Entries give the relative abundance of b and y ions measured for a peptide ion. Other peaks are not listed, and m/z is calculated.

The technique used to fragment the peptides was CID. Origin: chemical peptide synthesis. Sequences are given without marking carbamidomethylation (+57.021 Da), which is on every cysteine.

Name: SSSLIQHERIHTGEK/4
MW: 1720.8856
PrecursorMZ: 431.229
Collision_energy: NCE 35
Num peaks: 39
147.11 3 y1
167.09 1 y3++
175.07 5 b2
191.10 1 y5+++
217.62 1 y4++
262.10 1 b3
276.16 1 y2
280.83 1 y7+++
286.15 1 y5++
323.84 1 y8+++
333.18 1 y3
342.69 1 y6++
346.85 1 b9+++
369.53 1 y9+++
375.19 1 b4
377.20 1 b7++
384.54 1 b10+++
412.21 4 y10+++
434.22 1 y4
449.91 7 y11+++
463.91 1 b12+++
482.92 1 b13+++
485.26 1 y8++
487.60 8 y12+++
516.61 100 y13+++
525.93 2 b14+++
553.79 1 y9++
571.28 1 y5
576.31 1 b10++
616.33 1 b6
617.82 2 y10++
644.84 1 b11++
674.36 3 y11++
684.37 1 y6
695.37 1 b12++
730.90 1 y12++
840.47 1 y7
882.43 1 b8
1106.57 1 y9

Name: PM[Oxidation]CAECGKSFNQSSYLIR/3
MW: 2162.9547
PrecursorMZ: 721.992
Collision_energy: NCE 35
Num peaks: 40
245.10 21 b2
288.20 6 y2
326.19 1 y5++
401.29 15 y3
405.13 12 b3
475.68 3 b8++
476.16 22 b4
490.76 5 y8++
519.20 13 b9++
564.30 22 y9++
564.35 22 y4
592.73 15 b10++
605.21 38 b5
607.81 10 y10++
649.75 19 b11++
651.38 59 y5
671.86 22 y11++
713.78 15 b12++
738.41 100 y6
765.24 20 b6
780.39 71 y13++
822.26 18 b7
844.91 54 y14++
866.47 56 y7
938.89 5 b16++
950.35 25 b8
980.52 60 y8
995.43 9 b17++
1037.38 4 b9
1127.58 29 y9
1184.45 5 b10
1214.62 46 y10
1298.50 2 b11
1342.71 1 y11
1399.73 3 y12
1426.55 1 b12
1559.76 1 y13
1600.62 1 b14
1688.81 1 y14
1763.68 1 b15

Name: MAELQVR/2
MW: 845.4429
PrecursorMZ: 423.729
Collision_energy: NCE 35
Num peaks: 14
175.12 29 y1
203.08 32 b2
258.17 1 y4++
274.19 12 y2
322.69 1 y5++
332.13 23 b3
358.21 2 y6++
402.25 23 y3
445.21 9 b4
515.33 34 y4
573.27 7 b5
644.37 100 y5
672.34 6 b6
715.41 43 y6

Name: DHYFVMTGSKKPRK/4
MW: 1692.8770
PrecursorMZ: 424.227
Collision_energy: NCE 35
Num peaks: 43
127.05 1 b2++
134.09 1 y3+++
147.11 1 y1
152.11 1 y2++
200.64 1 y3++
208.58 1 b3++
219.49 1 y5+++
248.50 1 y6+++
253.09 7 b2
264.68 1 y4++
282.12 1 b4++
303.21 1 y2
328.73 2 y5++
331.65 2 b5++
372.25 10 y6++
397.17 5 b6++
400.76 47 y7++
432.21 2 b11+++
447.69 3 b7++
464.56 1 b12+++
476.21 3 b8++
481.27 1 y12+++
516.60 100 b13+++
516.80 100 y9++
519.72 1 b9++
526.96 1 y13+++
528.36 3 y4
563.22 55 b4
566.34 9 y10++
583.77 1 b10++
639.87 1 y11++
647.82 1 b11++
656.46 1 y5
662.29 44 b5
696.34 1 b12++
721.40 1 y12++
743.49 1 y6
774.39 1 b13++
793.33 5 b6
800.51 1 y7
894.38 1 b7
1032.60 1 y9
1038.43 1 b9

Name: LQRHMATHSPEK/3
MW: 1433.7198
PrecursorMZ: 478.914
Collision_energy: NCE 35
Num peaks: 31
147.11 5 y1
242.15 1 b2
268.16 4 b4++
276.16 1 y2
299.15 2 y5++
333.68 9 b5++
349.68 6 y6++
369.20 28 b6++
373.21 9 y3
385.20 3 y7++
398.25 2 b3
419.72 13 b7++
450.72 34 y8++
460.24 23 y4
488.25 7 b8++
519.25 4 y9++
531.77 24 b9++
535.31 25 b4
580.29 4 b10++
597.30 24 y10++
597.30 24 y5
644.81 100 b11++
661.33 10 y11++
666.35 4 b5
698.35 20 y6
737.39 10 b6
769.38 14 y7
838.44 3 b7
900.42 2 y8
975.49 1 b8
1062.53 1 b9

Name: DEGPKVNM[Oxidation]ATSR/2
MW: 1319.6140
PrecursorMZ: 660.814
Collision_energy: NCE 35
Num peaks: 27
245.08 2 b2
262.15 2 y2
302.10 1 b3
363.20 2 y3
370.68 1 b7++
399.15 1 b4
434.24 3 y4
461.74 4 y8++
479.72 1 b9++
510.27 18 y9++
527.25 3 b5
530.24 3 b10++
538.78 95 y10++
573.76 1 b11++
581.27 3 y5
603.30 100 y11++
626.31 8 b6
695.31 19 y6
740.36 1 b7
794.38 15 y7
887.39 1 b8
922.48 1 y8
958.43 1 b9
1019.53 2 y9
1059.48 2 b10
1076.55 1 y10
1146.51 1 b11